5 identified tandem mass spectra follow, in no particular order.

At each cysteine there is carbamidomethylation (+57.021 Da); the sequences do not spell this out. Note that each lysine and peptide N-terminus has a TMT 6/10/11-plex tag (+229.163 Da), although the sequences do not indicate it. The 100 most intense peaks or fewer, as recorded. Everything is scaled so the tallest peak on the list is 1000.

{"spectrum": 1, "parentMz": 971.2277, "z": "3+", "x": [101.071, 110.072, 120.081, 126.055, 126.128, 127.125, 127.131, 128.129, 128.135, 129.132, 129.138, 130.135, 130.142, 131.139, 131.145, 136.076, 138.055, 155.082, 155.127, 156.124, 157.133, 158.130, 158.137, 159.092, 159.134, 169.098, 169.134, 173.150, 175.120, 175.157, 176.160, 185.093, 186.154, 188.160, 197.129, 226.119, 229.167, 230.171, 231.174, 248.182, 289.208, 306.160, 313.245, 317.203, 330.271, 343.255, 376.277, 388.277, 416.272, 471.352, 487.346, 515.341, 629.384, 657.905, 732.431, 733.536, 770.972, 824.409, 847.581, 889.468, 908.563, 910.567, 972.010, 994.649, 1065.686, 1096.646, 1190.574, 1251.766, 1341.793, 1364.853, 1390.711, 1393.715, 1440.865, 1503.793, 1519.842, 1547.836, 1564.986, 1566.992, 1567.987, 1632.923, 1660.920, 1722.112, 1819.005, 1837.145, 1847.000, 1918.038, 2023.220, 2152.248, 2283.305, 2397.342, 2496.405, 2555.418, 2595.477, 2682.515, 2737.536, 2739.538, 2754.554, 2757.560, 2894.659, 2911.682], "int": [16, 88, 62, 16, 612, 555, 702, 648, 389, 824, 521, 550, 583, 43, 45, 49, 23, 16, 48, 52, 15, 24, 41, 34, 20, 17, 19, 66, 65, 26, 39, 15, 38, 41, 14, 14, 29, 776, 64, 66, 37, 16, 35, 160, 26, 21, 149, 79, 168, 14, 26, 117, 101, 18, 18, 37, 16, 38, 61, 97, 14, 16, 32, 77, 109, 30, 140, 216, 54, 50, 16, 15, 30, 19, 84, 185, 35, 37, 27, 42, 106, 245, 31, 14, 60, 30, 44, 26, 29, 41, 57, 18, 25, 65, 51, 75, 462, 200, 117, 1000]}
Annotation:
m/z 376.28: y1 +K
m/z 733.54: y2 +K
m/z 847.58: y3 +N
m/z 994.65: y4 +F
m/z 1065.69: y5 +A
m/z 1251.77: y6 +W
m/z 1364.85: y7 +I
m/z 1722.11: y8 +K
m/z 1837.15: y9 +D
m/z 2023.22: y10 +W
m/z 2152.25: y11 +E
m/z 2283.31: y12 +M
m/z 2397.34: y13 +N
m/z 2496.41: y14 +V
m/z 2595.48: y15 +V
m/z 317.20: b1 +S
m/z 416.27: b2 +V
m/z 515.34: b3 +V
m/z 629.38: b4 +N
m/z 889.47: b6 +ME
m/z 1190.57: b8 +WD
m/z 1547.84: b9 +K
m/z 1660.92: b10 +I
m/z 1847.00: b11 +W
m/z 1918.04: b12 +A
m/z 910.57: y9-NH3(2+)
m/z 289.21: a1
m/z 388.28: a2
m/z 487.35: a3
m/z 1519.84: a9
m/z 1632.92: a10
m/z 1819.01: a11
m/z 2911.68: precursor
m/z 120.08: F immonium
m/z 159.09: W immonium
m/z 230.17: tag ion
m/z 126.13: reporter
m/z 127.13: reporter
m/z 127.13: reporter
m/z 128.13: reporter
m/z 128.14: reporter
m/z 129.13: reporter
m/z 129.14: reporter
m/z 130.14: reporter
m/z 130.14: reporter
m/z 131.14: reporter
m/z 131.15: reporter
m/z 231.17: tag ion 13C
ID: SVVNMEWDKIWAFNKK
Certainty: very high
Modifications: only the fixed ones; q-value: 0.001; Precursor neutral mass: 2910.661 Da; Order not fixed by the main ion series: none

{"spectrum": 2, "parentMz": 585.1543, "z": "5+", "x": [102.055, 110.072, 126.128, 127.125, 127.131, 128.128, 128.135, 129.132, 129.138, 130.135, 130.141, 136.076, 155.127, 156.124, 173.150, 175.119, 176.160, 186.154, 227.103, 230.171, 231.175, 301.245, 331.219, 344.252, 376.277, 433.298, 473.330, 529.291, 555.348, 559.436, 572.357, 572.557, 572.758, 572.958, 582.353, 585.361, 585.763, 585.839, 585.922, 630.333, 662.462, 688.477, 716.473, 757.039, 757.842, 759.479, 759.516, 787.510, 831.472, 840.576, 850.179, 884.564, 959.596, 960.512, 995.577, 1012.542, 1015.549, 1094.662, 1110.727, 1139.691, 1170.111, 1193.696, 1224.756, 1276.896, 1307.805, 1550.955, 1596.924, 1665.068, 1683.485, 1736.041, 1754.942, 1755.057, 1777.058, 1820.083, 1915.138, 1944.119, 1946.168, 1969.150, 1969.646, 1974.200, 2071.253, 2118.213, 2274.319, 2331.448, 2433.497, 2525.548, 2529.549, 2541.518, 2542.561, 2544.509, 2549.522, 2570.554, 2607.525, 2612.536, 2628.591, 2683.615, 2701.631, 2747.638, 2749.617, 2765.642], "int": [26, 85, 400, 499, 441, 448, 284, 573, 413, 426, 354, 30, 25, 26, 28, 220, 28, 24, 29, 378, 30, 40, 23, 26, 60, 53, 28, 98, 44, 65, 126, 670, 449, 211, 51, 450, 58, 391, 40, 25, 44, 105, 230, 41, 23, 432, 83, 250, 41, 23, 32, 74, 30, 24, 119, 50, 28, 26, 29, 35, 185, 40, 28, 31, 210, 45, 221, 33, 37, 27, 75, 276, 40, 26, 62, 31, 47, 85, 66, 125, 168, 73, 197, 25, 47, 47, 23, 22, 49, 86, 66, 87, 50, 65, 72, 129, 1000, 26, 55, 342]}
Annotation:
m/z 175.12: y1 +R
m/z 1307.81: y9
m/z 1665.07: y10 +K
m/z 716.47: b2 +KE
m/z 787.51: b3 +A
m/z 884.56: b4 +P
m/z 2747.64: b16
m/z 1974.20: y13-CH4SO
m/z 2071.25: y14-CH4SO
m/z 2118.21: y14-NH3
m/z 1193.70: b7-CH4SO
m/z 1550.96: b8-CH4SO
m/z 1777.06: b10-CH4SO
m/z 2433.50: b14-CH4SO
m/z 2570.55: b15-CH4SO
m/z 559.44: a1
m/z 688.48: a2
m/z 759.52: a3
m/z 572.36: precursor-CH4SO(5+)
m/z 102.06: E immonium
m/z 110.07: H immonium
m/z 230.17: tag ion
m/z 126.13: reporter
m/z 127.13: reporter
m/z 127.13: reporter
m/z 128.13: reporter
m/z 128.14: reporter
m/z 129.13: reporter
m/z 129.14: reporter
m/z 130.14: reporter
m/z 130.14: reporter
m/z 231.18: tag ion 13C
ID: KEAPPM(ox)EKPEVVKTHLR
Certainty: high
Modifications: oxidation on M6; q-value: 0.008; Precursor neutral mass: 2920.735 Da; Order not fixed by the main ion series: K1-E2, P5-E7, P9-L16

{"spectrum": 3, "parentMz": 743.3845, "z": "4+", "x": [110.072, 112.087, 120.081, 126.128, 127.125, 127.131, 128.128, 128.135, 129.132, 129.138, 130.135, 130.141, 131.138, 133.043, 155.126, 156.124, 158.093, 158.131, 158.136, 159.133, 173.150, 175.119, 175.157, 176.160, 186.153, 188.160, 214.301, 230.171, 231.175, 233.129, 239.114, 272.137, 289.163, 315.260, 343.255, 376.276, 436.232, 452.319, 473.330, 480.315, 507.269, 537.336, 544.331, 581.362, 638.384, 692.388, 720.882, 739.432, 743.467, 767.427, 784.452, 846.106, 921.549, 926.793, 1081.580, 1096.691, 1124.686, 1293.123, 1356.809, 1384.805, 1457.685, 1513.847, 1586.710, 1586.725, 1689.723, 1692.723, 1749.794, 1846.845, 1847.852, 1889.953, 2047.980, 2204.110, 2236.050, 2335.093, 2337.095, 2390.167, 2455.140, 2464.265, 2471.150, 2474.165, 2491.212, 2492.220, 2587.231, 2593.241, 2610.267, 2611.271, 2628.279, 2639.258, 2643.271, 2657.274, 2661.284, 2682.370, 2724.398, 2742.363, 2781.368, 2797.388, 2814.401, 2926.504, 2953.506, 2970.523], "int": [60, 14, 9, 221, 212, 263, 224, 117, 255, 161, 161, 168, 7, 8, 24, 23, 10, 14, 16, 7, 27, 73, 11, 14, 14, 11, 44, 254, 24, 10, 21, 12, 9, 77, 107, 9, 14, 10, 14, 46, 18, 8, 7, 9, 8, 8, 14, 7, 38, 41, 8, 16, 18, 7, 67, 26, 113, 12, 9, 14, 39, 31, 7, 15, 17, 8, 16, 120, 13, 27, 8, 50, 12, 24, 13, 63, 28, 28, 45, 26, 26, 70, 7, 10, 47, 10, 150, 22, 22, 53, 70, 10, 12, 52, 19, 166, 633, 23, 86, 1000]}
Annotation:
m/z 175.12: y1 +R
m/z 289.16: y2 +N
m/z 436.23: y3 +F
m/z 507.27: y4 +A
m/z 921.55: y6 +GK
m/z 1081.58: y7 +C
m/z 1457.69: y10 +CSE
m/z 1586.73: y11 +E
m/z 1749.79: y12 +Y
m/z 1846.85: y13 +P
m/z 2204.11: y14 +K
m/z 2390.17: y16 +GE
m/z 2491.21: y17 +T
m/z 2628.28: y18 +H
m/z 343.26: b1 +I
m/z 480.32: b2 +H
m/z 581.36: b3 +T
m/z 638.38: b4 +G
m/z 767.43: b5 +E
m/z 1124.69: b6 +K
m/z 1384.81: b8 +PY
m/z 1513.85: b9 +E
m/z 1889.95: b12 +CSE
m/z 2464.27: b15 +CGK
m/z 2682.37: b17 +AF
m/z 158.09: y1-NH3
m/z 272.14: y2-NH3
m/z 2610.27: y18-H2O
m/z 315.26: a1
m/z 452.32: a2
m/z 739.43: a5
m/z 1096.69: a6
m/z 1356.81: a8
m/z 2970.52: precursor
m/z 544.33: int GEK
m/z 110.07: H immonium
m/z 112.09: R-NH3 immonium
m/z 120.08: F immonium
m/z 133.04: C(cam) immonium
m/z 230.17: tag ion
m/z 126.13: reporter
m/z 127.13: reporter
m/z 127.13: reporter
m/z 128.13: reporter
m/z 128.14: reporter
m/z 129.13: reporter
m/z 129.14: reporter
m/z 130.14: reporter
m/z 130.14: reporter
m/z 131.14: reporter
m/z 231.18: tag ion 13C
m/z 1847.85: y13 13C
m/z 2492.22: y17 13C
m/z 2611.27: y18-H2O 13C
ID: IHTGEKPYECSECGKAFNR
Certainty: very high
Modifications: only the fixed ones; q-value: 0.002; Precursor neutral mass: 2969.509 Da; Order not fixed by the main ion series: C10-E12, G14-K15

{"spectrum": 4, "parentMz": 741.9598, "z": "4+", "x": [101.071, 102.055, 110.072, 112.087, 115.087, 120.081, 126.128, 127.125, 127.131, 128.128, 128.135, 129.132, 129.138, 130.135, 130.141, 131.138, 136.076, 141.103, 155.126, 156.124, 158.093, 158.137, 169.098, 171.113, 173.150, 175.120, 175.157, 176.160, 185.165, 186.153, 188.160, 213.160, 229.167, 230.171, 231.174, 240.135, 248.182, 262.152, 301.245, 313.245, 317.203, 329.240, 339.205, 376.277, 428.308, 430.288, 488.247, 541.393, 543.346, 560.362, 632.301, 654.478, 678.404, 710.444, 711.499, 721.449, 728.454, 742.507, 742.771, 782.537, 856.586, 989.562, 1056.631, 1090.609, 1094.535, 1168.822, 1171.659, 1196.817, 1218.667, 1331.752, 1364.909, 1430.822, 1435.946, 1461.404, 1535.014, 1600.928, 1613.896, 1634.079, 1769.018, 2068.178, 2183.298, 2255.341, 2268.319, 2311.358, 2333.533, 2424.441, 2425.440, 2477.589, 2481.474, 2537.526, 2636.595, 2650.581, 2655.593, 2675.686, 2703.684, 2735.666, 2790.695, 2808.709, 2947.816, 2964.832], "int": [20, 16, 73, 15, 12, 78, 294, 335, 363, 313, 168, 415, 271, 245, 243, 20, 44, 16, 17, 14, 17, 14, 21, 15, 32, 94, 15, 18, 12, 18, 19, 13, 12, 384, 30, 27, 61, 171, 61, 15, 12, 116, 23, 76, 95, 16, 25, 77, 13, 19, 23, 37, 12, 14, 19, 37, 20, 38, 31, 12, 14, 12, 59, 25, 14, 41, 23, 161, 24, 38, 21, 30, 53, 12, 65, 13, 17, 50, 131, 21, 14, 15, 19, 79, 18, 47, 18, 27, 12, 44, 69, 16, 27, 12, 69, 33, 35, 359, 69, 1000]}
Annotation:
m/z 175.12: y1 +R
m/z 262.15: y2 +S
m/z 488.25: y4 +PE
m/z 632.30: y6 +GS
m/z 989.56: y7 +K
m/z 1090.61: y8 +T
m/z 1218.67: y9 +Q
m/z 1331.75: y10 +L
m/z 1430.82: y11 +V
m/z 1600.93: y13 +AV
m/z 1769.02: y15 +PA
m/z 2183.30: y17 +GK
m/z 2311.36: y19 +GA
m/z 2424.44: y20 +I
m/z 2537.53: y21 +I
m/z 2636.60: y22 +V
m/z 329.24: b1 +V
m/z 428.31: b2 +V
m/z 541.39: b3 +I
m/z 654.48: b4 +I
m/z 711.50: b5 +G
m/z 782.54: b6 +A
m/z 1196.82: b8 +GK
m/z 1364.91: b10 +PA
m/z 1435.95: b11 +A
m/z 1535.01: b12 +V
m/z 1634.08: b13 +V
m/z 2333.53: b17
m/z 2477.59: b19 +GS
m/z 2703.68: b21 +PE
m/z 2790.70: b22 +S
m/z 158.09: y1-NH3
m/z 301.25: a1
m/z 1168.82: a8
m/z 2675.69: a21
m/z 2964.83: precursor
m/z 240.14: int PAA
m/z 339.21: int PAAV
m/z 543.35: int GAGK
m/z 101.07: Q immonium
m/z 102.06: E immonium
m/z 112.09: R-NH3 immonium
m/z 230.17: tag ion
m/z 126.13: reporter
m/z 127.13: reporter
m/z 127.13: reporter
m/z 128.13: reporter
m/z 128.14: reporter
m/z 129.13: reporter
m/z 129.14: reporter
m/z 130.14: reporter
m/z 130.14: reporter
m/z 131.14: reporter
m/z 231.17: tag ion 13C
m/z 2425.44: y20 13C
ID: VVIIGAGKPAAVVLQTKGSPESR
Certainty: very high
Modifications: only the fixed ones; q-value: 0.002; Precursor neutral mass: 2963.810 Da; Order not fixed by the main ion series: G7-K8, P9-A10, G18-S19, P20-E21

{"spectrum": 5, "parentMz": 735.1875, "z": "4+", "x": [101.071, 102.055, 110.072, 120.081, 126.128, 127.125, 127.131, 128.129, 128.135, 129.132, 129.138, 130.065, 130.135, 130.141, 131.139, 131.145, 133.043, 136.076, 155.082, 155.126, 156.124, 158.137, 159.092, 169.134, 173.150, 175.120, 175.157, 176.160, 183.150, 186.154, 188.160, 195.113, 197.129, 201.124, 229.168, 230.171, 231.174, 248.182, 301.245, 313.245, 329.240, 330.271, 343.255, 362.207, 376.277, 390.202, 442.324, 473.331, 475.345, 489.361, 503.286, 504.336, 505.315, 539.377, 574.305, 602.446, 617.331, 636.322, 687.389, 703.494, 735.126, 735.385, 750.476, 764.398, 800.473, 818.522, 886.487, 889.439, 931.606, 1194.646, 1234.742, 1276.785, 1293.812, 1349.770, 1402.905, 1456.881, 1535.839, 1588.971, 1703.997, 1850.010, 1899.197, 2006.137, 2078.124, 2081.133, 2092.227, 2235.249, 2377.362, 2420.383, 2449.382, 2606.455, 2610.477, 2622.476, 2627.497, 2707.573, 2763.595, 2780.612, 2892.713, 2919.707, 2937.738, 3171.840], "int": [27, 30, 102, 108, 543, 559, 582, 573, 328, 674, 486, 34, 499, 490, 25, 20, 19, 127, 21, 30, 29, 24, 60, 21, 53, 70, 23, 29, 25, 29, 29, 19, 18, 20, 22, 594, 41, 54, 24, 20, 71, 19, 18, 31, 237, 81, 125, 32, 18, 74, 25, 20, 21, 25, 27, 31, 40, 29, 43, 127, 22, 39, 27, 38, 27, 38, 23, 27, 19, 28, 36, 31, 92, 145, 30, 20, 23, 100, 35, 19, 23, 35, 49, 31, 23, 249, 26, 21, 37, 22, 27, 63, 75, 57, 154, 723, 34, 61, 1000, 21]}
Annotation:
m/z 376.28: y1 +K
m/z 489.36: y2 +I
m/z 602.45: y3 +L
m/z 703.49: y4 +T
m/z 818.52: y5 +D
m/z 931.61: y6 +L
m/z 1402.91: y8 +NK
m/z 1588.97: y10 +GE
m/z 1704.00: y11 +D
m/z 390.20: b1 +C
m/z 503.29: b2 +I
m/z 617.33: b3 +N
m/z 764.40: b4 +F
m/z 1234.74: b6 +LK
m/z 1349.77: b7 +D
m/z 1535.84: b9 +GE
m/z 2235.25: b13
m/z 2449.38: b15 +TL
m/z 362.21: a1
m/z 2937.74: precursor
m/z 102.06: E immonium
m/z 120.08: F immonium
m/z 133.04: C(cam) immonium
m/z 230.17: tag ion
m/z 126.13: reporter
m/z 127.13: reporter
m/z 127.13: reporter
m/z 128.13: reporter
m/z 128.14: reporter
m/z 129.13: reporter
m/z 129.14: reporter
m/z 130.14: reporter
m/z 130.14: reporter
m/z 131.14: reporter
m/z 131.15: reporter
m/z 231.17: tag ion 13C
ID: CINFLKDGENKLDTLIK
Certainty: very high
Modifications: only the fixed ones; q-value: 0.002; Precursor neutral mass: 2936.721 Da; Order not fixed by the main ion series: L5-K6, G8-E9, N10-K11

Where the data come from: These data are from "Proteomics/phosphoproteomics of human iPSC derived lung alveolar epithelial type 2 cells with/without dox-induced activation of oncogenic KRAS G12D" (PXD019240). Sample species: Homo sapiens. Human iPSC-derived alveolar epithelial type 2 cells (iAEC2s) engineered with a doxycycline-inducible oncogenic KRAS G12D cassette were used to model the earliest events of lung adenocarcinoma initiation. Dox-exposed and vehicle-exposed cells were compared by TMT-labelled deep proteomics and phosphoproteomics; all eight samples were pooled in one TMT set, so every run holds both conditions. The proteins underwent trypsin digestion. Acquisition was done on Q Exactive HF-X. These are deconvoluted peaks, so an ion of higher charge, the precursor included, can appear at its 1+ m/z.